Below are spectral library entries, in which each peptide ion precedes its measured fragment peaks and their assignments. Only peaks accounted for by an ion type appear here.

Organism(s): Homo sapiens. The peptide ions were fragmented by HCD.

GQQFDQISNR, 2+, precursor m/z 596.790
120.082;156 "immonium F"
158.093;58 "a2"
169.061;492 "b2-NH3"
175.119;288 "y1"
186.088;554 "b2"
244.094;71 "internal-DQ"
272.135;118 "y2-NH3"
289.163;76 "y2"
297.120;200 "b3-NH3"
314.146;133 "b3"
359.169;152 "y3-NH3"
376.195;1000 "y3"
391.162;180 "internal-QFD"
489.280;399 "y4"
495.245;416 "y8-H2O^2"
599.326;125 "y5-H2O"
600.315;299 "y5-NH3"
617.338;667 "y5"
732.365;668 "y6"
879.437;552 "y7"
1007.492;338 "y8"
ID confidence: 0.99

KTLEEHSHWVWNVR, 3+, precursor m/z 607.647
110.073;528 "immonium H"
159.093;386 "immonium W"
175.120;417 "y1"
187.145;355 "internal-TL-CO"
215.141;99 "internal-TL"
225.100;112 "internal-HS"
388.231;99 "y3"
498.761;127 "y7^2"
574.314;772 "y4"
601.975;320 "prec-NH3^3"
610.813;129 "y9^2"
673.381;952 "y5"
739.853;141 "y11^2"
787.892;110 "y12-NH3^2"
796.392;672 "y12^2"
825.415;153 "b7"
838.409;143 "y13-NH3^2"
846.919;785 "y13^2"
847.424;1000 "y13^2+i"
859.451;819 "y6"
996.515;174 "y7"
1083.560;188 "y8"
ID confidence: 0.99

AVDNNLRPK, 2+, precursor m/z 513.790
129.103;143 "y1-H2O"
130.087;38 "y1-NH3"
143.119;844 "a2"
147.114;45 "y1"
171.114;307 "b2"
244.167;216 "y2"
286.142;43 "b3"
371.226;51 "y6^2"
400.268;170 "y3"
420.225;32 "y7-NH3^2"
428.738;305 "y7^2"
478.273;168 "y8^2"
505.278;126 "prec-NH3^2"
610.370;43 "y5-NH3"
627.396;166 "y5"
724.414;42 "y6-NH3"
741.443;292 "y6"
783.415;163 "b7"
839.445;252 "y7-NH3"
856.467;1000 "y7"
ID confidence: 0.99

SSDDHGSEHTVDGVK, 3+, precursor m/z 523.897
129.102;827 "y1-H2O"
130.086;805 "y1-NH3"
147.077;656 "a2"
147.113;1000 "y1"
157.061;134 "b2-H2O"
175.072;209 "b2"
253.095;110 "internal-DH"
303.203;441 "y3"
373.173;139 "internal-TVDG"
418.232;222 "y4"
476.675;208 "b9^2"
514.191;220 "a5"
517.300;277 "y5"
517.895;105 "prec-H2O^3"
518.194;129 "b10-H2O^2"
527.199;283 "b10^2"
542.187;106 "b5"
567.728;111 "b11-H2O^2"
583.285;282 "y11^2"
599.206;112 "b6"
618.348;415 "y6"
634.246;239 "b12^2"
662.759;133 "b13^2"
663.260;142 "b13^2+i"
668.230;113 "b7-H2O"
698.313;194 "y13^2"
755.407;124 "y7"
797.274;170 "b8-H2O"
815.283;247 "b8"
1028.502;247 "y10"
ID confidence: 0.99